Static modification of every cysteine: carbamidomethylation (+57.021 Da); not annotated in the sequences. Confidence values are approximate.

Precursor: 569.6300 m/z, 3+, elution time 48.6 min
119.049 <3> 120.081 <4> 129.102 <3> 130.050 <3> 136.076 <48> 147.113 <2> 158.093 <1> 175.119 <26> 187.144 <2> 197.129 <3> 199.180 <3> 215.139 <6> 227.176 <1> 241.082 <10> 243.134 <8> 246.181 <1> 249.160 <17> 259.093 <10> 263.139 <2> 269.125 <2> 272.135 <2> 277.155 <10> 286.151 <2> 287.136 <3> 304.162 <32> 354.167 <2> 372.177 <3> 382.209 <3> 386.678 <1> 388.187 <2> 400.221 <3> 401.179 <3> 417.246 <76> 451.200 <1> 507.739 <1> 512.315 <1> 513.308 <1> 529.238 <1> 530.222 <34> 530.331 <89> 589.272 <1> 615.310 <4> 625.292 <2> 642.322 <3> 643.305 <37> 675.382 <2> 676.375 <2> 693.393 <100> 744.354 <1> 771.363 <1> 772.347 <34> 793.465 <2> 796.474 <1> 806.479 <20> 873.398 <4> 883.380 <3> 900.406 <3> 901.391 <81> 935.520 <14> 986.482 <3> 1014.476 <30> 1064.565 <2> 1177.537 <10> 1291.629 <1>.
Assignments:
- imm. Y, 136.08
- y1-NH3+, 158.09
- y1+, 175.12
- int(LL-CO), 199.18
- int(EL-CO), 215.14
- int(LL), 227.18
- int(EE-H2O), 241.08
- int(EL), 243.13
- int(LY-CO), 249.16
- int(EE), 259.09
- b2+, 272.14
- int(LY), 277.16
- y2-H2O+, 286.15
- y2-NH3+, 287.14
- y2+, 304.16
- int(EEL-H2O), 354.17
- int(EEL), 372.18
- b6++, 386.68
- y3-NH3+, 400.22
- b3+, 401.18
- y3+, 417.25
- b7++, 451.20
- b8++, 507.74
- y4-H2O+, 512.32
- y4-NH3+, 513.31
- b4+, 530.22
- y4+, 530.33
- b9++, 589.27
- a5+, 615.31
- b5-H2O+, 625.29
- b5+, 643.31
- y5-H2O+, 675.38
- y5+, 693.39
- a6+, 744.35
- b6+, 772.35
- y6+, 806.48
- a7+, 873.40
- b7-H2O+, 883.38
- b7+, 901.39
- y7+, 935.52
- a8+, 986.48
- b8+, 1014.48
- y8+, 1064.57
- b9+, 1177.54
Suggested sequence: RN(+0.98)EELEELYLLER
Match probability: 90%
Share of listed intensity explained: 94% | Bond coverage: 11 of 12 | Protein: Dynein axonemal intermediate chain 7 (DNAI7, Q6TDU7) | Protein's organism: Homo sapiens | Neutral mass: 1705.868 Da | Order taken from the database: R1-N2

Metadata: Species: Homo sapiens. Digested with trypsin. Method used for fragmentation: HCD.